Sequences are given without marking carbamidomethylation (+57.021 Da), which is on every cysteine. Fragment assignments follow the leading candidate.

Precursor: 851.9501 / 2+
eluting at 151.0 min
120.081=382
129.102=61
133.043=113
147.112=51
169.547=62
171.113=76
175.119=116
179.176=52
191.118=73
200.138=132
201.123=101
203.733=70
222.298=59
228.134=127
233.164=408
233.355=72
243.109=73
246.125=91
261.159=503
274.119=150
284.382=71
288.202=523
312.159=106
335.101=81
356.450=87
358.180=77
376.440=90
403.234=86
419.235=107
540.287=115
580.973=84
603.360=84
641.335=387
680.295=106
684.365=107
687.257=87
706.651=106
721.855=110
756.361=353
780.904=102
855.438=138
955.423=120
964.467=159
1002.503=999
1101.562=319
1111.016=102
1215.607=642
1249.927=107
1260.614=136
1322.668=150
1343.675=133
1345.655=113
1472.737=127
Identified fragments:
175.119,y1 +R
288.202,y2 +L
540.287,y4 +HD
641.335,y5 +T
756.361,y6 +D
855.438,y7 +V
1002.503,y8 +F
1101.562,y9 +V
1215.607,y10 +N
1343.675,y11 +Q
261.159,b2 +LF
684.365,b6-NH3
233.164,a2
200.138,int(VQ-CO)
228.134,int(VQ)
243.109,int(QN)
120.081,immonium F
Best candidate: LFVQNVFVDTHDLR (very high, 99%)
Modified residues: none
Monoisotopic mass: 1701.8839 Da
Precursor mass error: +1.1 ppm
Explained intensity: 61%
Bonds covered: 11 of 13
From protein: Histone-lysine N-methyltransferase SETDB1 (SETDB1, Q15047)
Measured neutral mass: 1701.886 Da
Stretches of unproven order: L1-F2, H11-D12

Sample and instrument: The sample derives from Homo sapiens. The sample: strain: K562; treatment: none (nuclear proteome); extract: nuclear extract, FASP digest; method: label-free, SAX fractionation; fraction: SAX pH 6. Acquired with HCD fragmentation.